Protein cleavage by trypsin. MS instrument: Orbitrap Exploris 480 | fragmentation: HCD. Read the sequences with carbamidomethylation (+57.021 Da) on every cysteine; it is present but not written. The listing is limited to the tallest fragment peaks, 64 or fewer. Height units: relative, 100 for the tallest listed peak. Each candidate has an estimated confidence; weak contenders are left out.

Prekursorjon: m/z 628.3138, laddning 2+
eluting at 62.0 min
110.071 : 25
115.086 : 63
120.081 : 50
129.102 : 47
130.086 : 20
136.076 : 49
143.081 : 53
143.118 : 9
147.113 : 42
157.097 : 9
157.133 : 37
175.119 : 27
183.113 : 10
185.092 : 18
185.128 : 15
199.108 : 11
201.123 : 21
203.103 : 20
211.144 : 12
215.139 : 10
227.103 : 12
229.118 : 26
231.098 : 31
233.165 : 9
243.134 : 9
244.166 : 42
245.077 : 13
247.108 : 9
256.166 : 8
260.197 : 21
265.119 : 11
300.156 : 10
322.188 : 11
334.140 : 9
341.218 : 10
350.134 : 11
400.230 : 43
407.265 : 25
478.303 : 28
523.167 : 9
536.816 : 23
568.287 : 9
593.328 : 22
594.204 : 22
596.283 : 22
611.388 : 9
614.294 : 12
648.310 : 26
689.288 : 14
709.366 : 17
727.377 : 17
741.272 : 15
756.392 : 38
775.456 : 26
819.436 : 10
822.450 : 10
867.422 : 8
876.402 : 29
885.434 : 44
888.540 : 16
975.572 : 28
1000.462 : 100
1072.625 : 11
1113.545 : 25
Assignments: 147.11: y1+; 260.20: y2+; 407.27: y3+; 478.30: y4+; 593.33: y5+; 756.39: y6+; 885.43: y7+; 1000.46: y8+; 1113.55: y9+; 143.08: b2+; 256.17: b3+; 129.10: y1-H2O+; 130.09: y1-NH3+; 867.42: y7-H2O+; 115.09: a2+; 201.12: internal-LD-CO; 229.12: internal-LD; 245.08: internal-DE; 300.16: internal-ALD; 334.14: internal-DAF; 350.13: internal-YDA; 523.17: internal-DEYD; 120.08: imm. F; 136.08: imm. Y
Rank 1: AALDEYDAFIK
How sure: confident, 99%
Alternatives: none
PTMs: none
Monoisotopic mass: 1254.6132 Da
Share of listed intensity explained: 51%
Bond coverage: 9 of 10
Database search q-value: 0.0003
Measured neutral mass: 1254.613 Da
Probable co-eluting peptide: IAPSITLEITAK, charge 2, m/z 628.88; its peaks: 185.13: b2+; 775.46: y7+; 888.54: y8+; 975.57: y9+; 1072.63: y10+